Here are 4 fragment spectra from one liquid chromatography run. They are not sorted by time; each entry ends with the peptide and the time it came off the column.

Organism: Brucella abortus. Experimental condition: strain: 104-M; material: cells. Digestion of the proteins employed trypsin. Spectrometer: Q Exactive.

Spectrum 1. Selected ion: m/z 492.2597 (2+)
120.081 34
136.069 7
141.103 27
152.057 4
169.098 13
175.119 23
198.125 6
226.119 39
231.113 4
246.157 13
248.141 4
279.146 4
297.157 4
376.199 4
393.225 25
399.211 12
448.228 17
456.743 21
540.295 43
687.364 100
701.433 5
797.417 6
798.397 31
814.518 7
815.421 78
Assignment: APQFFFAR (confidence 99%)
Peak identities: F immonium = 120.08, a2+ = 141.10, b2+ = 169.10, y1+ = 175.12, internal PQ-CO = 198.13, internal PQ = 226.12, y2+ = 246.16, b3-H2O+ = 279.15, b3+ = 297.16, y3-NH3+ = 376.20, y3+ = 393.23, y7-NH3++ = 448.23, y7++ = 456.74, y4+ = 540.30, y5+ = 687.36, y6-NH3+ = 798.40, y6+ = 815.42
RT: 54.9 min

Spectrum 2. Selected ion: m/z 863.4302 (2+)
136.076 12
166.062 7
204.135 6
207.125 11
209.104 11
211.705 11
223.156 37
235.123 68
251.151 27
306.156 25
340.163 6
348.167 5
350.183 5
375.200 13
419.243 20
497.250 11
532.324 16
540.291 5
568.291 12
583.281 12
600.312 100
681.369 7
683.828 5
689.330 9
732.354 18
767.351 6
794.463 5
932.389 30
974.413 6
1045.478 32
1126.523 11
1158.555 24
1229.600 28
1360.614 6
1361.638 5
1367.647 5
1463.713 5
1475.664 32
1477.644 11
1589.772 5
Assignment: VYPHAILGC[Carbamidomethyl]DPQNNK (confidence 90%)
Peak identities: Y immonium = 136.08, internal HA = 209.10, internal PHA = 306.16, internal PQN = 340.16, y3+ = 375.20, internal PHAI = 419.24, b4+ = 497.25, internal PHAIL = 532.32, a5+ = 540.29, b5+ = 568.29, y5-NH3+ = 583.28, y5+ = 600.31, b6+ = 681.37, y12++ = 683.83, y13++ = 732.35, b7+ = 794.46, y8+ = 932.39, y9+ = 1045.48, b10+ = 1126.52, y10+ = 1158.56, y11+ = 1229.60, y13+ = 1463.71
RT: 35.2 min

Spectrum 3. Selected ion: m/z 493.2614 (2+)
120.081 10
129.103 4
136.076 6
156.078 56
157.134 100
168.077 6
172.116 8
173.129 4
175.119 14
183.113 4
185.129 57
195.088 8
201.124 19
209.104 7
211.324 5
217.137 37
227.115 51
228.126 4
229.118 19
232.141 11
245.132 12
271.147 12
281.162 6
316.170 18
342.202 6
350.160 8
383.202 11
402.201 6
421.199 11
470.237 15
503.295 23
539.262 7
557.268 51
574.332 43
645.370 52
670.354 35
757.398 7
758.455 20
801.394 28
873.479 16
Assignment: AIMLSSGVAH (confidence 99%)
Peak identities: y1+ = 156.08, a2+ = 157.13, internal LS-CO = 173.13, internal LS-H2O = 183.11, b2+ = 185.13, internal LS = 201.12, y2-H2O+ = 209.10, internal IM-CO = 217.14, y2+ = 227.12, internal IM = 245.13, b3+ = 316.17, y4+ = 383.20, y5+ = 470.24, y6-H2O+ = 539.26, y6+ = 557.27, y7+ = 670.35, y8+ = 801.39
RT: 36.8 min

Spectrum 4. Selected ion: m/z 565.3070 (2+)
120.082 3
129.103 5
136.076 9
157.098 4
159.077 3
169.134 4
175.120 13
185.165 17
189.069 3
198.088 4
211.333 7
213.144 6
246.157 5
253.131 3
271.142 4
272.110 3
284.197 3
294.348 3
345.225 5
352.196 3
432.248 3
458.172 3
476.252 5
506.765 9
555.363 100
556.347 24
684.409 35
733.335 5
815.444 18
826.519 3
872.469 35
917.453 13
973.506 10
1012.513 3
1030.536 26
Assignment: VGTGMEPIVAR (confidence 99%)
Peak identities: a2+ = 129.10, b2+ = 157.10, internal GT = 159.08, y1+ = 175.12, internal GM = 189.07, y2+ = 246.16, internal IVA = 284.20, y3+ = 345.23, y10-H2O++ = 506.77, y5+ = 555.36, y6+ = 684.41, y7+ = 815.44, y8+ = 872.47, y9+ = 973.51, y10-H2O+ = 1012.51, y10+ = 1030.54
RT: 37.3 min